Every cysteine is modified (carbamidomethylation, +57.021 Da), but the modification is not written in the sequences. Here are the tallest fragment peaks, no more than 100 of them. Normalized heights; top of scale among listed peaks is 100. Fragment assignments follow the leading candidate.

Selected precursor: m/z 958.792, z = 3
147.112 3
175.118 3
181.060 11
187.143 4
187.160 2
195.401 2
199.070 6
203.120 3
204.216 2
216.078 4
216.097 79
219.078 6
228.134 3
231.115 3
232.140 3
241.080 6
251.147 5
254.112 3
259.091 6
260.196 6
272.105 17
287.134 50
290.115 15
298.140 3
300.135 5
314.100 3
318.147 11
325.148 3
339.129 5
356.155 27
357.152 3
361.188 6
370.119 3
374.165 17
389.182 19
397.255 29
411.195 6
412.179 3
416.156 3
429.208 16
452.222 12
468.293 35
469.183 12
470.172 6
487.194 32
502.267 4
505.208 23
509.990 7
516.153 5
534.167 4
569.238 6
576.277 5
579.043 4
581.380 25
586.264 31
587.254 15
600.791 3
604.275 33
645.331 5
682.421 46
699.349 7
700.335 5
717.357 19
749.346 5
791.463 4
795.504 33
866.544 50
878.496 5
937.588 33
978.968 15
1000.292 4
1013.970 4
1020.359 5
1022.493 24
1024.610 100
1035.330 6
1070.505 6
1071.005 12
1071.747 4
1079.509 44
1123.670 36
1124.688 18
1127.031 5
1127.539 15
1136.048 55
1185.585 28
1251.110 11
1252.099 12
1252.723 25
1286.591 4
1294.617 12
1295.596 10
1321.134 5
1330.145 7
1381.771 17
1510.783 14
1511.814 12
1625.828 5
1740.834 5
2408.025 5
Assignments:
  1024.610 y10
  216.097 b2
  1136.048 y21++
  287.134 b3
  866.544 y8
  682.421 y6
  1079.509 y20++
  1123.670 y11
  468.293 y4
  937.588 y9
  795.504 y7
  604.275 b6
  487.194 b5-H2O
  586.264 b6-H2O
  397.255 y3
  1185.585 y22++
  356.155 b4-H2O
  1252.723 y12
  581.380 y5
  1022.493 y19++
  505.208 b5
  389.182 internal ASMV
  717.357 b7
  1381.771 y13
  272.105 internal ASM-H2O
  374.165 b4
  587.254 b6-NH3
  1127.539 y21-NH3++
  290.115 internal ASM
  978.968 y18++
  1071.005 y20-NH3++
  1294.617 y24++
  318.147 internal SMV
  1251.110 y23++
  1330.145 y25++
  699.349 b7-H2O
  260.196 y2
  241.080 internal EE-H2O
  259.091 internal EE
  199.070 b2-NH3
  1070.505 y20-H2O++
  219.078 internal SM
  1625.828 y15
  1127.031 y21-H2O++
  576.277 a6
  251.147 internal HL
  700.335 b7-NH3
  1321.134 y25-H2O++
  300.135 internal SMV-H2O
  1013.970 y19-NH3++
  147.112 y1
  231.115 internal MV
  228.134 internal IN
  203.120 internal MV-CO
Best hit: SQASMVINSDTDDEEEVSAALTLAHLK
Chance of being right: 0.99
Other contenders: none
Modifications: none
Chemical formula: C119H196N32O48S
Calculated mass: 2873.3600 Da
Bonds covered: 22 of 26
Protein's organism: Homo sapiens
Precursor neutral mass: 2873.354 Da
Order taken from the database: S1-Q2, D10-D12, D13-E14

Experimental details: Origin (species): Homo sapiens. The protease used was trypsin. Frag. method: HCD.